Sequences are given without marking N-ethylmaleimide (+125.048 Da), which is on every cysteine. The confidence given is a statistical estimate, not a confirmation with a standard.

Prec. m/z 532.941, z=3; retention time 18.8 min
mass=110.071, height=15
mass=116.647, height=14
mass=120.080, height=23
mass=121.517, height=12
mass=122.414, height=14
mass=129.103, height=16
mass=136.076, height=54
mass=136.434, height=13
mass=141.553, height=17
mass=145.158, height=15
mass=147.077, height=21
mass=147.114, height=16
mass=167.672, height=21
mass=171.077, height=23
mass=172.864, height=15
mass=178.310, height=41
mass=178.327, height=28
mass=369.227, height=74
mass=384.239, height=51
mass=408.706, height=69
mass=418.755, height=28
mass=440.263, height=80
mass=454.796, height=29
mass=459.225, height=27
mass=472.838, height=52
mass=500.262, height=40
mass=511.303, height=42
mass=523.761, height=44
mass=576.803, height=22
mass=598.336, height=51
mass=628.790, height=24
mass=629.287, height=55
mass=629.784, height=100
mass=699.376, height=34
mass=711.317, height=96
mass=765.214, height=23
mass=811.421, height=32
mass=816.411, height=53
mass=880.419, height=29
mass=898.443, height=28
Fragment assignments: [(369.23, "y3"), (440.26, "y4"), (511.30, "y5"), (598.34, "y6"), (699.38, "y7"), (384.24, "b3"), (811.42, "b8"), (898.44, "b9"), (120.08, "b2-17(2+)")]
Putative peptide: RVQPGDGTSTSAAPPR
Confidence in the match: good
PTMs: none
Elemental formula: C65H109N23O24
Monoisotopic mass: 1595.8016 Da
Backbone bonds with an ion: 7 of 15
Precursor neutral mass: 1595.801 Da
Stretches of unproven order: R1-Q3, P4-T8, P14-R16

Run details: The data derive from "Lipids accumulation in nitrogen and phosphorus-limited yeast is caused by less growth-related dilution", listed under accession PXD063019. The study covers Yarrowia lipolytica and Rhodotorula toruloides. The protein sample was treated with trypsin for digestion. Spectra were acquired by HCD fragmentation.